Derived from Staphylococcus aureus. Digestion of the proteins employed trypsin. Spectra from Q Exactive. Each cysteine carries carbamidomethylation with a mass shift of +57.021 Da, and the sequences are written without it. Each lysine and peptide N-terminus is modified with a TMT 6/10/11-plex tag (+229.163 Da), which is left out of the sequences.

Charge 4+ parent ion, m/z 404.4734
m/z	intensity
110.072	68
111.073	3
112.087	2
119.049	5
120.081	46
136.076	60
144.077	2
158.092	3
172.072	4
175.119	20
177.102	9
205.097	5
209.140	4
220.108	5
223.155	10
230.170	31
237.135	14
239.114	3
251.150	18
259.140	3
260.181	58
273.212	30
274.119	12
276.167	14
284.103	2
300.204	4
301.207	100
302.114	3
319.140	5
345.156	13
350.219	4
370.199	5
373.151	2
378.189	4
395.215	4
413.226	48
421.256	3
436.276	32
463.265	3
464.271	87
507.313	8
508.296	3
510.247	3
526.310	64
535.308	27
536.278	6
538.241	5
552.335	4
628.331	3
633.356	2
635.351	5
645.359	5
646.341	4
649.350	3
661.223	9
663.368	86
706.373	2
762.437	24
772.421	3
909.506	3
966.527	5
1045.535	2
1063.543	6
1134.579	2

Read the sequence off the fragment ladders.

The neutral mass of the precursor (m/z 404.4734, 4+) is 1613.864 Da.

In the y series, reading runs from the C-terminus and begins at water plus a proton (19.018):
y1 175.119: +156.101 = R
y2 276.167: +101.048 = T
y3 413.226: +137.059 = H
y4 526.310: +113.084 = L/I
y5 663.368: +137.058 = H
y6 762.437: +99.069 = V
y7 909.506: +147.069 = F
y8 966.527: +57.021 = G
Remaining mass between the last y ion and MH+: 648.34 = a gap that this step does not resolve

In the b series, reading runs from the N-terminus and begins at a proton (1.007):
b1 301.207: +300.200 = A with the terminal +229.16
b2 464.271: +163.064 = Y
b3 535.308: +71.037 = A
b4 649.350: +114.042 = N
b5 706.373: +57.023 = G

AYANGFVHLHTR, calculated mass 1613.863 Da, is the peptide that was matched. Caveat: nothing in these steps tells L from I.

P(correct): 0.99
Explained peaks:
- imm(H), 110.072
- imm(R-NH3), 112.087
- imm(F), 120.081
- imm(Y), 136.076
- int. NG-CO, 144.077
- y1-NH3, 158.092
- int. NG, 172.072
- y1, 175.119
- int. GF-CO, 177.102
- int. GF, 205.097
- int. VH-CO, 209.140
- int. HL-CO, 223.155
- tag ion, 230.170
- int. VH, 237.135
- int. HT, 239.114
- int. HL, 251.150
- y2-NH3, 259.140
- a1, 273.212
- y2, 276.167
- b1, 301.207
- int. NGF, 319.140
- int. VHL, 350.219
- y3-H2O, 395.215
- y3, 413.226
- a2, 436.276
- b2, 464.271
- a3, 507.313
- y4-H2O, 508.296
- y4, 526.310
- b3, 535.308
- b8-H2O 2+, 536.278
- y5-H2O, 645.359
- y5-NH3, 646.341
- b4, 649.350
- y5, 663.368
- b5, 706.373
- y6, 762.437
- y7, 909.506
- y8, 966.527
- y9-NH3, 1063.543
- y10-NH3, 1134.579